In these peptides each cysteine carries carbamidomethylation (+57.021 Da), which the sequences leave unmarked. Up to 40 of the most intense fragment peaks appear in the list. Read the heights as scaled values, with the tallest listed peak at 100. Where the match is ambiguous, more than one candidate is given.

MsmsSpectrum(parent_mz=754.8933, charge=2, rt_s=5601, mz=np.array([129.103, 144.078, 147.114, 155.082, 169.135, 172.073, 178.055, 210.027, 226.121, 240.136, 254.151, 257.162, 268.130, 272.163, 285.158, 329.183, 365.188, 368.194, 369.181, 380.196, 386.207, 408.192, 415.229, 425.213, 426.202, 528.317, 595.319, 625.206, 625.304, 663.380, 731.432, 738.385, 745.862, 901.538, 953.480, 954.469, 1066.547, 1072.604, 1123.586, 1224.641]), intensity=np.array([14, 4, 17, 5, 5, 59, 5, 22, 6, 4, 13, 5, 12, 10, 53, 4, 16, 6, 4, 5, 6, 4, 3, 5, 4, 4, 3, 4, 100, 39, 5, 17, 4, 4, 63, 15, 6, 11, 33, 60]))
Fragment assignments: y1 +K at 147.114, y3 +SM at 365.188, y5 +PY at 625.304, y6 +L at 738.385, y8 +SQ at 953.480, y10 +GI at 1123.586, y11 +T at 1224.641, b2 +NG at 172.073, b3 +L at 285.158, b4 +T at 386.207, y1-H2O at 129.103, b3-NH3 at 268.130, b4-H2O at 368.194, b4-NH3 at 369.181, b5-H2O at 425.213, b5-NH3 at 426.202, a2 at 144.078, a3 at 257.162, int(GLT-H2O) at 254.151, int(GLT) at 272.163, int(ISQ) at 329.183
Call: NGLTGISQLPYSMK
Probability correct: 0.99
Mods: none
Precursor error: +1.0 ppm
Stretches of unproven order: N1-G2, G5-I6, S7-Q8, P10-Y11, S12-M13

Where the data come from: Protease for the digest: trypsin. For these measurements the instrument was Q Exactive.